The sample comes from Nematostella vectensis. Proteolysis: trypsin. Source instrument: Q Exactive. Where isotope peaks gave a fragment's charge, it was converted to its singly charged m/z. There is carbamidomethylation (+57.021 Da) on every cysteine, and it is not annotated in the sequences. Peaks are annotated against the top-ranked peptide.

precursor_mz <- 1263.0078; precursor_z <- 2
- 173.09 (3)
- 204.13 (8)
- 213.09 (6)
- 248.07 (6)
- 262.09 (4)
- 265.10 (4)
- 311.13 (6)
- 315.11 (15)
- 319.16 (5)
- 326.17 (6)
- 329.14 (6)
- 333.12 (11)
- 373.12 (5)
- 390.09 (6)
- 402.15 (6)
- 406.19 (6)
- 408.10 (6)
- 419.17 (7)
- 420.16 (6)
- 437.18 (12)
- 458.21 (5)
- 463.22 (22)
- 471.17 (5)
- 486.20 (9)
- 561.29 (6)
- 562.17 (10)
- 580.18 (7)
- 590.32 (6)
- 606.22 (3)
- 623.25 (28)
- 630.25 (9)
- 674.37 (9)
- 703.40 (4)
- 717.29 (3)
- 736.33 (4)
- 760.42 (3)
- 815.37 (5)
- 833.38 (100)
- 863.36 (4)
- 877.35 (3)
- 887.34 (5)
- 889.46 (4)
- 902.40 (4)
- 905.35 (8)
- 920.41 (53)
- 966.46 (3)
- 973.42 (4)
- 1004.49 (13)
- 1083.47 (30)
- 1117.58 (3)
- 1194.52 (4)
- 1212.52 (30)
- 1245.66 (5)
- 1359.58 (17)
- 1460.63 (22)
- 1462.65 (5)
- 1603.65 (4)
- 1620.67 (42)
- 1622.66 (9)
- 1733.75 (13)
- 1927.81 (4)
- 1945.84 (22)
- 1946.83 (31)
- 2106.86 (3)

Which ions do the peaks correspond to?
mz,ion
173.09,b2
204.13,y2
213.09,int. PD
248.07,int. CS
262.09,int. TC
315.11,b3-H2O
319.16,y3
326.17,int. PDI
333.12,b3
373.12,int. CPD
390.09,int. CSC-H2O
402.15,b4-H2O
406.19,y4
408.10,int. CSC
458.21,int. SPLC
463.22,y5
486.20,int. CPDI
562.17,b5-H2O
580.18,b5
606.22,y6-NH3
623.25,y6
630.25,int. PLCGSD
736.33,y7
815.37,y8-H2O
833.38,y8
877.35,a8
887.34,b8-H2O
902.40,y9-H2O
905.35,b8
920.41,y9
973.42,y17^2+
1083.47,y10
1194.52,y11-H2O
1212.52,y11
1359.58,y12
1460.63,y13
1603.65,y14-NH3
1620.67,y14
1733.75,y15
1927.81,y17-H2O
1945.84,y17
1946.83,y17 isotope

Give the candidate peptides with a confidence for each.
ATCSCPDICTFEYSPLCGSDGK, very strong

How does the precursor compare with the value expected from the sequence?
Computed m/z 1263.0080, giving -0.2 ppm error.

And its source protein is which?
Kazal-like domain-containing protein (NEMVEDRAFT_v1g8226, A7T5U4), residues 23 to 44.

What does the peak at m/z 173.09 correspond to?
Peak m/z 173.09 -> b2: the first 2 residues (AT), charge 1+.

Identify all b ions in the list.
b2, b3, b5 and b8.